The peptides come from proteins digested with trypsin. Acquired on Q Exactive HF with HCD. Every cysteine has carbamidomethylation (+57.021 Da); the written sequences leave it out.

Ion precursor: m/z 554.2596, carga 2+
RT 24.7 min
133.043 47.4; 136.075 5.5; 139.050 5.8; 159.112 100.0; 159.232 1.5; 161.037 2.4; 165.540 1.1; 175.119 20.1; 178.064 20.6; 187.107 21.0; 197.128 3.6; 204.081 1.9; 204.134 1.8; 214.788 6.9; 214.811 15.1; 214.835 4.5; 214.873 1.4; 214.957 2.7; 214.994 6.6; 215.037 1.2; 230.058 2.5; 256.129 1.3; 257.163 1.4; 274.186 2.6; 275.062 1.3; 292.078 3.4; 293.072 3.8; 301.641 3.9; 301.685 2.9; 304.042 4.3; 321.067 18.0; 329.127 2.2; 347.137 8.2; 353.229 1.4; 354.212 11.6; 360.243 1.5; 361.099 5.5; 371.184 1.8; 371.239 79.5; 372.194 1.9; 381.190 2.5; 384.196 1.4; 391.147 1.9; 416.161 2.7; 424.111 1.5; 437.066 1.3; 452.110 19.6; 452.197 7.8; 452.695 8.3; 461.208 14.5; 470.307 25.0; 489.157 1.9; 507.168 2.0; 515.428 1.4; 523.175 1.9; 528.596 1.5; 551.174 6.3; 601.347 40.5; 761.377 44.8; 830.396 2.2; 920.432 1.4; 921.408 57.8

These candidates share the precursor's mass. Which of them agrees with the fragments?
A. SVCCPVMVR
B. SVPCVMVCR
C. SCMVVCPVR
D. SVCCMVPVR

Option D: SVCCMVPVR. How many b and y ions match? 10 for A, 4 for B, 3 for C and 12 for D.

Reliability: 0.99
Assignments:
  175.119 y1
  274.186 y2
  371.239 y3
  470.307 y4
  601.347 y5
  761.377 y6
  381.190 y6^2
  921.408 y7
  461.208 y7^2
  187.107 b2
  347.137 b3
  507.168 b4
  257.163 y2-NH3
  353.229 y3-H2O
  354.212 y3-NH3
  452.695 y7-NH3^2
  329.127 b3-H2O
  489.157 b4-H2O
  159.112 a2
  197.128 int(VP)
  292.078 int(CM)
  293.072 int(CC-CO)
  321.067 int(CC)
  391.147 int(CMV)
  452.110 int(CCM)
  551.174 int(VCCM)
  133.043 imm. C(cam)